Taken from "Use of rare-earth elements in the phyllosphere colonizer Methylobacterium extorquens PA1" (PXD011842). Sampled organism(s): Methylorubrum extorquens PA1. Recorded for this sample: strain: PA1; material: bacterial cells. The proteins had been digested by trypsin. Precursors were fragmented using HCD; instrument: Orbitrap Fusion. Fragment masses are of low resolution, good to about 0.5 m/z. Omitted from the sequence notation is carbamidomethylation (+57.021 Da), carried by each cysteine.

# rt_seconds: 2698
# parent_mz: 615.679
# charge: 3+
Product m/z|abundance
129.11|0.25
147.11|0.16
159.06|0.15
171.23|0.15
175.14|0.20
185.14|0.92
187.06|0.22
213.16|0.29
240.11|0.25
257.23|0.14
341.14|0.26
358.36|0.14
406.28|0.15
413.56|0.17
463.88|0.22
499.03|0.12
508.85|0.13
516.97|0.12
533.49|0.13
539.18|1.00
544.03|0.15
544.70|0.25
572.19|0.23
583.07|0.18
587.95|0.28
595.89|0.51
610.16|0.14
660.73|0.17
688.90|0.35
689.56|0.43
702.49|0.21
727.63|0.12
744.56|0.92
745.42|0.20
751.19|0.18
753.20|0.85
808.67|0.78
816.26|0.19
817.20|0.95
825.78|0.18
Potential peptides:
#1 VLQQGEYTTVGGRVPIK [99%]
Chemical formula: C82H137N23O25 | Monoisotopic mass: 1844.0156 Da | Species: Methylorubrum extorquens | Order not shown by the fragments: V1-L2, Y7-T8, V10-I16
Fragment annotation:
- 129.11: y1-18
- 147.11: y1
- 185.14: a2
- 213.16: b2
- 341.14: b3
- 413.56: y8(2+)
- 463.88: y9(2+)
- 595.89: y11(2+)
- 660.73: y12(2+)
- 688.90: y13(2+)
- 753.20: y14(2+)
- 817.20: y15(2+)